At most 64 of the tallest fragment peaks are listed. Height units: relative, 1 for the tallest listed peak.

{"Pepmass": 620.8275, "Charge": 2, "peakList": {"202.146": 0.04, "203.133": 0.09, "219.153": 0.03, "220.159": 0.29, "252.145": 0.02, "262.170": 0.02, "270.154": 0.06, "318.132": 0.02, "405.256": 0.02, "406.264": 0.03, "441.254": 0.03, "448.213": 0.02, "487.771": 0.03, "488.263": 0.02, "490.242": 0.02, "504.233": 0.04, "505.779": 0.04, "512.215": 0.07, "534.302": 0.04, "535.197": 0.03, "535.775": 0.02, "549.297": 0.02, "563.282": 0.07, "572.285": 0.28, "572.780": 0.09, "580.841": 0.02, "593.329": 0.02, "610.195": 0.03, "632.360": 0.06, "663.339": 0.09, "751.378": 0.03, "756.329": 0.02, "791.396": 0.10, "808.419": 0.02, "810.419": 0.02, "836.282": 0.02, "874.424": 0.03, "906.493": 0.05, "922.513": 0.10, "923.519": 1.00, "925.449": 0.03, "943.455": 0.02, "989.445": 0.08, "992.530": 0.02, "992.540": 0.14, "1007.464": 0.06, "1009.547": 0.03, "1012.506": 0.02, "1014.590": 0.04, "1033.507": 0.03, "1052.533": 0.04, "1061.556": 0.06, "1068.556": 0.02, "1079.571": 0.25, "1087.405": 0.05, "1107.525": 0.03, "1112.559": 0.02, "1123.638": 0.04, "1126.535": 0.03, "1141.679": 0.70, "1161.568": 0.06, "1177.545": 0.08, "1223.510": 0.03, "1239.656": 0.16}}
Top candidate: R(+6)IEEEQK(+4)S(ph)K(+4)
Certainty: 99%
Also possible: none close
Mods: a heavy SILAC label on R1, a SILAC label on K7, phosphorylation on S8 and a SILAC label on K9; Theoretical neutral mass: 1239.6407 Da; Error: -0.2 ppm; Share of listed intensity explained: 35%; Cleavages seen: 5 of 8; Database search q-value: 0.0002; Source protein: Tyrosine-protein phosphatase non-receptor type 11 (PTPN11, Q06124); Location: 528-536; Organism: Homo sapiens; Measured neutral mass: 1239.640 Da; Residues the ladder does not order: R1-E3, S8-K9
Fragment assignments: 220.159 -> y2-H3PO4, 318.132 -> y2, 405.256 -> b3, 534.302 -> b4, 663.339 -> b5, 791.396 -> b6, 906.493 -> b7-NH3, 923.519 -> b7, 992.540 -> b8-H3PO4

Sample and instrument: Sample source (organism): Homo sapiens. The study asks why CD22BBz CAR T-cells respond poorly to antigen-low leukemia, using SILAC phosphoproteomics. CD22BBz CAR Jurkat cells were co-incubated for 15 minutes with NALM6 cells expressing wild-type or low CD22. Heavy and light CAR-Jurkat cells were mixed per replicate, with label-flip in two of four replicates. Proteolysis: trypsin. The mass spectrometer used for acquisition was Q Exactive HF-X. The peak lists were processed by MaxQuant, which moves fragments of known charge to their 1+ m/z.